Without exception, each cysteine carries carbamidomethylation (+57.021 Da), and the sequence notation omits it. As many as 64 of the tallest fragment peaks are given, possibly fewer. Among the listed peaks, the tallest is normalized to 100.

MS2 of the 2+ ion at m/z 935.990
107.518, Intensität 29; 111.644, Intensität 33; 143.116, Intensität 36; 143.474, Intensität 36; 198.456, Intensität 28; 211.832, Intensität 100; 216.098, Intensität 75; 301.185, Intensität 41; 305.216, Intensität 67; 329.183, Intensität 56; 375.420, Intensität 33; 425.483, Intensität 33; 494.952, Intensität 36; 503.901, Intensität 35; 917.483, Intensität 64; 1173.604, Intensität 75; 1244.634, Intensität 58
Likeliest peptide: TGGIVGAAAGGAAGSALGGNVSR
Confidence: 60%
Alternatives: none
Neutral mass: 1869.965 Da
Interpreted peaks: 917.483 [y(10)], 1173.604 [y(14)], 1244.634 [y(15)], 216.098 [b(3)], 329.183 [b(4)], 301.185 [a(4)]

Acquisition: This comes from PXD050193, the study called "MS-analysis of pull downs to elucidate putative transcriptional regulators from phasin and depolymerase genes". Species of origin: Cupriavidus necator H16. Sample details: strain: Re2058/pCB113 (derived from H16); material: promoter pull-down eluate from crude protein extract; medium: mineral salts medium with canola oil and urea; treatment: promoter DNA pull-down. For digestion, trypsin was used. Data acquired on Q Exactive HF. Fragment peaks have been charge-reduced to 1+ wherever their charge could be determined.